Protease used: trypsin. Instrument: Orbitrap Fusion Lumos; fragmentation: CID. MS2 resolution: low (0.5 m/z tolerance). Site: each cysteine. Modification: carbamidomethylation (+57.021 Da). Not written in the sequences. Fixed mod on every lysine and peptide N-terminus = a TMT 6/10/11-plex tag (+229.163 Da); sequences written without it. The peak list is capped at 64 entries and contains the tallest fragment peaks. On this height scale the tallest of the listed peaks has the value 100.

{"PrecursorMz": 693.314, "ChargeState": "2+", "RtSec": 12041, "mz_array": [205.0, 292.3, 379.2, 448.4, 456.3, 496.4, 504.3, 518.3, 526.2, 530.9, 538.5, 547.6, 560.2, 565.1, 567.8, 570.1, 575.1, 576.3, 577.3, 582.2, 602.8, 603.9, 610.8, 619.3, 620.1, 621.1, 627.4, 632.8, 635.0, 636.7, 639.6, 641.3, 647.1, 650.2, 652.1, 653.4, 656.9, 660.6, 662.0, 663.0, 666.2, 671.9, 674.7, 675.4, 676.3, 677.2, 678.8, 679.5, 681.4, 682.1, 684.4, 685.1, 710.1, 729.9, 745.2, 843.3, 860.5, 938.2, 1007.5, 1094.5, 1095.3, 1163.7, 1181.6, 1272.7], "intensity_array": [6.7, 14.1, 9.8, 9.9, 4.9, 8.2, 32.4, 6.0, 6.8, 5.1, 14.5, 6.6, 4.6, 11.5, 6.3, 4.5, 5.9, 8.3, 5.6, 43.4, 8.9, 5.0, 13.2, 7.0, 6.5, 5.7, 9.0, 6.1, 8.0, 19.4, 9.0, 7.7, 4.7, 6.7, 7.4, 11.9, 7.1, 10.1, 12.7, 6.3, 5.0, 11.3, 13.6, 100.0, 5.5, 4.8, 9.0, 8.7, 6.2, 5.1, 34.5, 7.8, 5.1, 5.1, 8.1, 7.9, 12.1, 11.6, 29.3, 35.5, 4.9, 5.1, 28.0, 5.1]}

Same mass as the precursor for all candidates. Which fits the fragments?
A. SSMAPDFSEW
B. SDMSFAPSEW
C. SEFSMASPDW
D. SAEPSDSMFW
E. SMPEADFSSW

Option E. b and y ions matched: 3 for A, 4 for B, 4 for C, 4 for D and 13 for E.

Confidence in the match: 99%
Peak identities: 205.0 = y1, 292.3 = y2, 379.2 = y3, 526.2 = y4, 641.3 = y5, 938.2 = y8, 448.4 = b2, 745.2 = b5, 860.5 = b6, 1007.5 = b7, 1094.5 = b8, 1181.6 = b9, 1163.7 = b9-18, 684.4 = precursor-18(2+), 1095.3 = b8 iso1